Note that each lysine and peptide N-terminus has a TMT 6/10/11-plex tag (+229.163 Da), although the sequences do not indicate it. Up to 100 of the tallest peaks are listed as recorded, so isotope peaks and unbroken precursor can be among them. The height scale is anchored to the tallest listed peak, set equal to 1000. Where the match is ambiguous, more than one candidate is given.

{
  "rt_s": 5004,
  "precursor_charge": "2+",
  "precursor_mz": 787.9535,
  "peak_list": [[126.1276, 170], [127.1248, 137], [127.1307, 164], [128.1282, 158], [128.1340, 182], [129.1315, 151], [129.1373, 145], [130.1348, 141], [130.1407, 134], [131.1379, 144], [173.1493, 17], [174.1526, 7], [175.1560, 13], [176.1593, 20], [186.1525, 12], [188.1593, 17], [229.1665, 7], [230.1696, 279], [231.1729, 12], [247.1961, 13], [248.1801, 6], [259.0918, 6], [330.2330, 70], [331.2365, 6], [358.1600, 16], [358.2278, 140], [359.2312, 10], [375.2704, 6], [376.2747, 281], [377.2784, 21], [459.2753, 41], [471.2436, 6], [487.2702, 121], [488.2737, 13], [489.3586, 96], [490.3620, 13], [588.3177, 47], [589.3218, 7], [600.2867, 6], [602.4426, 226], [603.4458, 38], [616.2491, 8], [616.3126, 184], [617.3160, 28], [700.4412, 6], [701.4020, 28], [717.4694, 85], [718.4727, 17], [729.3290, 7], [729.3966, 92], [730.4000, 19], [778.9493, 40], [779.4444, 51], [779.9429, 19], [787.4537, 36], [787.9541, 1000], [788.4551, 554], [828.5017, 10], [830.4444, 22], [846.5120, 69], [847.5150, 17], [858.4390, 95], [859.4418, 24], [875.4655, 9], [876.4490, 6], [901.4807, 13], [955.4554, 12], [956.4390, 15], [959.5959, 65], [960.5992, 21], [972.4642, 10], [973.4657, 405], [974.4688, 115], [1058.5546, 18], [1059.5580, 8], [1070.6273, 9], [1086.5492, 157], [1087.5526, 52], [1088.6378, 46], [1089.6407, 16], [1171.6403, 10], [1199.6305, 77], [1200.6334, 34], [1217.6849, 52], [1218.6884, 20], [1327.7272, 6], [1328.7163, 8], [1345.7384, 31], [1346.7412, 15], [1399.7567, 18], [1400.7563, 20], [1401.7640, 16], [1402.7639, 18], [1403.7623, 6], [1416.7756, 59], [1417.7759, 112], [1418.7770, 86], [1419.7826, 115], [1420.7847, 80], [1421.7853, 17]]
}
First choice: QEELEDLIK 99%
Explained intensity: 89%
Organism: Drosophila melanogaster
Neutral mass: 1573.892 Da
Fragment ions: reporter at 126.1276, reporter at 127.1248, reporter at 127.1307, reporter at 128.1282, reporter at 128.1340, reporter at 129.1315, reporter at 129.1373, reporter at 130.1348, reporter at 130.1407, reporter at 131.1379, cleaved tag at 230.1696, cleaved tag 13C at 231.1729, int. EE at 259.0918, a(1) at 330.2330, a(1) 13C at 331.2365, int. LED at 358.1600, b(1) at 358.2278, b(1) 13C at 359.2312, y(1) at 376.2747, y(1) 13C at 377.2784, a(2) at 459.2753, int. LEDL at 471.2436, b(2) at 487.2702, b(2) 13C at 488.2737, y(2) at 489.3586, y(2) 13C at 490.3620, a(3) at 588.3177, a(3) 13C at 589.3218, y(3) at 602.4426, y(3) 13C at 603.4458, b(3) at 616.3126, b(3) 13C at 617.3160, y(4)-NH3 at 700.4412, a(4) at 701.4020, y(4) at 717.4694, y(4) 13C at 718.4727, b(4) at 729.3966, b(4) 13C at 730.4000, prec-H2O++ at 778.9493, prec-NH3++ at 779.4444, prec-NH3++ 13C at 779.9429, prec++ at 787.9541, prec++ 13C at 788.4551, y(5)-H2O at 828.5017, a(5) at 830.4444, y(5) at 846.5120, y(5) 13C at 847.5150, b(5) at 858.4390, b(5) 13C at 859.4418, b(6)-H2O at 955.4554, b(6)-NH3 at 956.4390, y(6) at 959.5959, y(6) 13C at 960.5992, b(6) at 973.4657, b(6) 13C at 974.4688, a(7) at 1058.5546, a(7) 13C at 1059.5580, y(7)-H2O at 1070.6273, b(7) at 1086.5492, b(7) 13C at 1087.5526, y(7) at 1088.6378, y(7) 13C at 1089.6407, a(8) at 1171.6403, b(8) at 1199.6305, b(8) 13C at 1200.6334, y(8) at 1217.6849, y(8) 13C at 1218.6884

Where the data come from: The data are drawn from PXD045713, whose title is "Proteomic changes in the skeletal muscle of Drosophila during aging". Organism: Drosophila melanogaster. Sample conditions: run type: fraction series; strain: w1118; material: thorax (skeletal muscle), male; mixed conditions: age 1 week and 8 weeks; fraction: 4. The peptides result from digestion with trypsin. The mass spectrometer used was Orbitrap Fusion, with HCD as the fragmentation method.